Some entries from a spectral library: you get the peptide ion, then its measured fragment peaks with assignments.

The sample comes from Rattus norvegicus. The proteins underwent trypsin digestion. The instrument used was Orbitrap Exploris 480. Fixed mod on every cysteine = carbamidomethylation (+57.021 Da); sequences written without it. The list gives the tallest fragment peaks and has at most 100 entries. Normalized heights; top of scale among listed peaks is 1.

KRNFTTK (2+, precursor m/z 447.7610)
```
peak 120.081 / 0.034 (imm F)
peak 129.102 / 0.444 (y1-H2O)
peak 136.076 / 0.015
peak 139.087 / 0.011
peak 147.113 / 0.238 (y1)
peak 149.023 / 0.037
peak 166.061 / 0.021
peak 167.055 / 0.184
peak 169.052 / 0.072
peak 175.119 / 0.051
peak 186.124 / 0.018
peak 195.088 / 0.014
peak 204.134 / 0.011
peak 209.103 / 0.030
peak 223.063 / 0.037
peak 225.043 / 0.049
peak 225.061 / 0.025
peak 226.043 / 0.022
peak 226.323 / 0.119
peak 226.339 / 0.030
peak 227.039 / 0.038
peak 239.114 / 0.020
peak 240.134 / 0.017
peak 248.160 / 0.112 (y2)
peak 251.151 / 0.023
peak 260.196 / 0.011
peak 268.176 / 0.017 (b2-NH3)
peak 273.661 / 0.013 (b4(2+))
peak 275.171 / 0.020
peak 285.205 / 0.011 (b2)
peak 299.063 / 0.020
peak 301.183 / 0.040
peak 306.666 / 0.020
peak 310.187 / 0.033
peak 324.185 / 0.016 (b5(2+))
peak 333.189 / 0.013
peak 343.194 / 0.011
peak 344.995 / 0.044
peak 348.185 / 0.012
peak 356.698 / 0.021
peak 357.225 / 0.010
peak 359.028 / 0.196
peak 360.029 / 0.218
peak 360.712 / 0.014
peak 361.026 / 1.000
peak 374.710 / 0.015 (b6(2+))
peak 383.715 / 0.033 (y6(2+))
peak 390.199 / 0.015
peak 399.247 / 0.015 (b3)
peak 413.202 / 0.041
peak 416.741 / 0.012
peak 425.748 / 0.021
peak 431.086 / 0.043
peak 431.203 / 0.015
peak 438.756 / 0.067 (parent-H2O(2+))
peak 439.250 / 0.096 (parent-NH3(2+))
peak 482.284 / 0.010
peak 510.350 / 0.012
peak 518.320 / 0.029 (a4)
peak 546.315 / 0.030 (b4)
peak 579.374 / 0.010
peak 603.336 / 0.027
peak 619.369 / 0.043 (a5)
peak 629.352 / 0.071 (b5-H2O)
peak 647.364 / 0.055 (b5)
peak 688.336 / 0.058
peak 704.382 / 0.028
peak 720.414 / 0.060
peak 730.399 / 0.062 (b6-H2O)
peak 765.436 / 0.023
peak 766.421 / 0.080 (y6)
peak 775.394 / 0.011
```
Match confidence: 99%